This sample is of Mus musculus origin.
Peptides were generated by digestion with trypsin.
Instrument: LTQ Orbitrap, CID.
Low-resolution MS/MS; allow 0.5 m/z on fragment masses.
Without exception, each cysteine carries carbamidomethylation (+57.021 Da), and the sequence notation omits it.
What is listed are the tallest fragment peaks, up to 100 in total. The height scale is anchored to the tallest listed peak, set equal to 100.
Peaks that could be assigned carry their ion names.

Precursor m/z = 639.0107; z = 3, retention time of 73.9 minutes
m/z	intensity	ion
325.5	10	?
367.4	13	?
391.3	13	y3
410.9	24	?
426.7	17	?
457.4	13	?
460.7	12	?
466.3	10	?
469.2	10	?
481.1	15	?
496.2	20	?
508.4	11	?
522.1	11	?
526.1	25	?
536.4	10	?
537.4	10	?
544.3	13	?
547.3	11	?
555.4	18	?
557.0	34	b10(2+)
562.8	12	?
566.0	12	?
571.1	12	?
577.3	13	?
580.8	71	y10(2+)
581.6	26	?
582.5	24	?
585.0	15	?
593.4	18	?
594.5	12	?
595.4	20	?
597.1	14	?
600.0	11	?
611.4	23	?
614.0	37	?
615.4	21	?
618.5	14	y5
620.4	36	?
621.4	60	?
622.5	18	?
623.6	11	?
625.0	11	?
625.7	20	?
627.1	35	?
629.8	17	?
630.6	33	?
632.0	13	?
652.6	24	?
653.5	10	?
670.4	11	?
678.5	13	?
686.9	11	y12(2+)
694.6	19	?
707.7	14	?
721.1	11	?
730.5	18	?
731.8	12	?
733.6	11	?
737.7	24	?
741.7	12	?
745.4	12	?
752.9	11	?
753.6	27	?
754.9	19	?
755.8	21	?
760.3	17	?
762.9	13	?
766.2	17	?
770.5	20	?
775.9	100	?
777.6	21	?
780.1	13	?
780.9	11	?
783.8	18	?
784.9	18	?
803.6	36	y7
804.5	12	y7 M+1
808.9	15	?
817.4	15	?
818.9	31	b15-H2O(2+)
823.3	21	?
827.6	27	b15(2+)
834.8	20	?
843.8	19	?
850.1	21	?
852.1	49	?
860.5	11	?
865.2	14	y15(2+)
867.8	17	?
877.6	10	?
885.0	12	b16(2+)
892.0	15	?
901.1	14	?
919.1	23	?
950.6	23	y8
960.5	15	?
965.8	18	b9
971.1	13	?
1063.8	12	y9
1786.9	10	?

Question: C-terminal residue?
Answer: Residue: lysine (K).

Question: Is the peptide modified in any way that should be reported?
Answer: No modification to report.

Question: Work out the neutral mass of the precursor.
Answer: Take the m/z, subtract 1.00728, multiply what remains by 3, and you get 1914.010 Da.

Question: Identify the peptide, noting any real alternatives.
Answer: SVVQEVLPLFGQQVEDK
Confidence in the match: high
Could also be: none in contention

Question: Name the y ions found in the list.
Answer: y3, y5, y7, y8, y9, y10, y12 and y15.

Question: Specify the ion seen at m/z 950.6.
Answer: m/z 950.6, ion y8, the last 8 residues (FGQQVEDK), charge 1+.